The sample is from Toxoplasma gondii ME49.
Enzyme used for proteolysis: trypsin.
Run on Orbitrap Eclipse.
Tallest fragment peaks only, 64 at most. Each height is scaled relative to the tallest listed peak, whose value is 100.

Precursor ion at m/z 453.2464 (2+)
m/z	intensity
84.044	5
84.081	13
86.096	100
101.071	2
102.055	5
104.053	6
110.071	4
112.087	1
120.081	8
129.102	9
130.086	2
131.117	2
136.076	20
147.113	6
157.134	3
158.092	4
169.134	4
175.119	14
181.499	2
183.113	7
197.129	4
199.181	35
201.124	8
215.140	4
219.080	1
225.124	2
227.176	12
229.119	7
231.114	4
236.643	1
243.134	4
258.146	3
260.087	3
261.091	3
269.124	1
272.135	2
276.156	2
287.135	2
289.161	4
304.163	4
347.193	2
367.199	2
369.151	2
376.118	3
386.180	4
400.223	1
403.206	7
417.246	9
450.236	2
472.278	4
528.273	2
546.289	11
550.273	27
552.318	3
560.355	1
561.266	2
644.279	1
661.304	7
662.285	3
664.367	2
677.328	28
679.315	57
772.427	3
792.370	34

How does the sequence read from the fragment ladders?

The uncharged mass of the precursor at m/z 453.2464 (2+) is 904.478 Da.

The y ions, taken from the C-terminus, build up from water plus a proton (19.018):
y1 175.119: +156.101 = R
y? 289.161: +114.042 = possibly N, or G + G
y? 403.206: +114.045 = N
y? 550.273: +147.067 = F
y? 679.315: +129.042 = E
Subtract the last y ion from the whole peptide (MH+): 226.17 = possibly L/I + L/I

What the steps support is <226.17>EFN<114.042>R; they leave the rest open.

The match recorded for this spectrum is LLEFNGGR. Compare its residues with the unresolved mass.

LL accounts for the 226.17 gap (calc. 226.168).
GG accounts for the 114.042 gap (calc. 114.043).
Total: 904.477 Da calculated, 904.478 Da from the precursor.

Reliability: 0.99
Peak annotations:
Imm-L/I	86.10
y6	679.32
a2	199.18
y5	550.27
y1	175.12
b2	227.18
Imm-F	120.08
y4	403.21
y6-H2O	661.30
Imm-E	102.06
Imm-E-H2O	84.04
internal LE	243.13
y1-NH3	158.09
y4-NH3	386.18
internal LE-CO	215.14
y3	289.16
y6-NH3	662.29
internal LE-H2O	225.12
y3-NH3	272.14
Imm-R-NH3	112.09